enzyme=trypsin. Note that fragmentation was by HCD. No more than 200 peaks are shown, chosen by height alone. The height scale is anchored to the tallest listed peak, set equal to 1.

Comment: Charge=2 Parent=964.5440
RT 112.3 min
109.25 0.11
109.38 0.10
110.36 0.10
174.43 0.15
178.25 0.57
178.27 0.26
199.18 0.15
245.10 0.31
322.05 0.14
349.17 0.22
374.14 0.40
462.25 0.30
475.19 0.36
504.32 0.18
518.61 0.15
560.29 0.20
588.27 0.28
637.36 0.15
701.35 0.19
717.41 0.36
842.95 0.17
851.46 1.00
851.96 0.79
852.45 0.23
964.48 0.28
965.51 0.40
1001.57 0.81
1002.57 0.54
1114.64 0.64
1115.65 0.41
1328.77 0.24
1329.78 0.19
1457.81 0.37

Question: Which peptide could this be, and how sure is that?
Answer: IIPM(ox)ETLIGNIAAILSDK (firm, 99%)

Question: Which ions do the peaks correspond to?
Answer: y16++ (851.46), y10 (1001.57), y16++ iso1 (851.96), y11 (1114.64), y10 iso1 (1002.57), y14 (1457.81), y7 (717.41), int PM(ox) (245.10), y4 (462.25), int PM(ox)ETL (588.27), y13 (1328.77), y3 (349.17), b6 (701.35), y13 iso1 (1329.78), y16-NH3++ (842.95), a2 (199.18), b6-CH4SO (637.36)

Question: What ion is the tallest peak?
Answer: For m/z 851.46, the assignment is y16++: the last 16 residues (PMETLIGNIAAILSDK), charge 2+.